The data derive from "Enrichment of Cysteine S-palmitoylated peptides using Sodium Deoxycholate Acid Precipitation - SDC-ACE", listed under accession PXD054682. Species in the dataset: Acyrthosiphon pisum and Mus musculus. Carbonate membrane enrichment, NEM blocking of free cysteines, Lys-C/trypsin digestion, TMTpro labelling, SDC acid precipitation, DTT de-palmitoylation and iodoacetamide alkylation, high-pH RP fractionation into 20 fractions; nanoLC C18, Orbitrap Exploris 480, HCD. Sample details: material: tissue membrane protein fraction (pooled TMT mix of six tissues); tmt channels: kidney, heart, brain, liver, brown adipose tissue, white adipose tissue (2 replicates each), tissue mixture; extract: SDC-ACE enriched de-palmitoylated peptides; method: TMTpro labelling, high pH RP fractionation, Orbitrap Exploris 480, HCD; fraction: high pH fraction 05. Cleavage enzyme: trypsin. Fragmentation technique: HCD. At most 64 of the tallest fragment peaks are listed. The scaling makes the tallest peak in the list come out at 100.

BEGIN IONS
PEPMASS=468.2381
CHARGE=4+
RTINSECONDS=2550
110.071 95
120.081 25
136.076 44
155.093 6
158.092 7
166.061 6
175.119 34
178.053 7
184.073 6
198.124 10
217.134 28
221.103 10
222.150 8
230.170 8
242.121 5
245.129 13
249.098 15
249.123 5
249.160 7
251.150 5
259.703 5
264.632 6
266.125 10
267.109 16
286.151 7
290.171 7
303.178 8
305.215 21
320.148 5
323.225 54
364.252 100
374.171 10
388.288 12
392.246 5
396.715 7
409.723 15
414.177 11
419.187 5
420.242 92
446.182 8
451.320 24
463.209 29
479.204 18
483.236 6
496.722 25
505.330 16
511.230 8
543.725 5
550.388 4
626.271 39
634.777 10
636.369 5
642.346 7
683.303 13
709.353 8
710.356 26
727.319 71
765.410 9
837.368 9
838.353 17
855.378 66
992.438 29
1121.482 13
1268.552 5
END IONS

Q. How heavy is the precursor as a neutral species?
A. 1868.923 Da, from (m/z − 1.00728) × 4.

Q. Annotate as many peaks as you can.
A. y1 +R at 175.119 | y2 +Q at 303.178 | y3 +C[Carbamidomethyl] at 463.209 | y4 +Y at 626.271 | y5 +T at 727.319 | y6 +Q at 855.378 | y7 +H at 992.438 | y7^2 at 496.722 | y8 +E at 1121.482 | y9 +F at 1268.552 | y9^2 at 634.777 | y10^2 +P at 683.303 | b2 +[TMTpro]-IS at 505.330 | y1-17 at 158.092 | y2-17 at 286.151 | y3-17 at 446.182 | y6-18 at 837.368 | y6-17 at 838.353 | y6-18^2 at 419.187 | internal-PF-28 at 217.134 | internal-PF at 245.129 | internal-EH-18 at 249.098 | internal-HQ at 266.125 | internal-EH at 267.109 | internal-PFE at 374.171 | internal-FEH at 414.177 | internal-PFEH at 511.230 | immonium H at 110.071 | immonium F at 120.081 | immonium Y at 136.076 | cleaved tag at 305.215

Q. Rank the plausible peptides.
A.
* [TMTpro]-ISPFEHQTYC[Carbamidomethyl]QR: 0.99